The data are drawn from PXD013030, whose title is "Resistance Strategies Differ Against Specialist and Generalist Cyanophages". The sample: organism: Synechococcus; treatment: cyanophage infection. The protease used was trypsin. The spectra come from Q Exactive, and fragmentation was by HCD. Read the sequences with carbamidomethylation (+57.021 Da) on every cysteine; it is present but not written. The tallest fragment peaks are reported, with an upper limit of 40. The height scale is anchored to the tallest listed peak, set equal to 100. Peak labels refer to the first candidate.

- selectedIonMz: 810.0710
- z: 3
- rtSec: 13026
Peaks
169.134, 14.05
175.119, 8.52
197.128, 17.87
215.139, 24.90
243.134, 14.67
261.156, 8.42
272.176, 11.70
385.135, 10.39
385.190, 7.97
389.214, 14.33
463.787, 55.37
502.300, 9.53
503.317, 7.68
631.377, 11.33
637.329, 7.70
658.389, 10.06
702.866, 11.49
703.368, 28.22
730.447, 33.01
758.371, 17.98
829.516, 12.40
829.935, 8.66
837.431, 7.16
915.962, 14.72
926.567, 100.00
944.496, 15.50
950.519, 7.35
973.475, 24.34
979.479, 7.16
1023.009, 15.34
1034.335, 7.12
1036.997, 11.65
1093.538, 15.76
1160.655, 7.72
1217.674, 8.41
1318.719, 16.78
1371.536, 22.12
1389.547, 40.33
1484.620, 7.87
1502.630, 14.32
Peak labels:
y1 +R 175.119
y5 637.329
y8 +GHI 944.496
y15²⁺ 829.935
y17²⁺ +GD 915.962
b4 385.190
Matches: {"VGPMVNGDGLATSWVGHIVFTDR": 0.90}
Modified residues: none; Theoretical neutral mass: 2427.2005 Da; Mass error: -3.8 ppm; Matched intensity: 9%; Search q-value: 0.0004; Precursor neutral mass: 2427.191 Da; Order taken from the database: V1-M4, V5-N6, G7-D8, G9-V15, G16-I18, V19-D22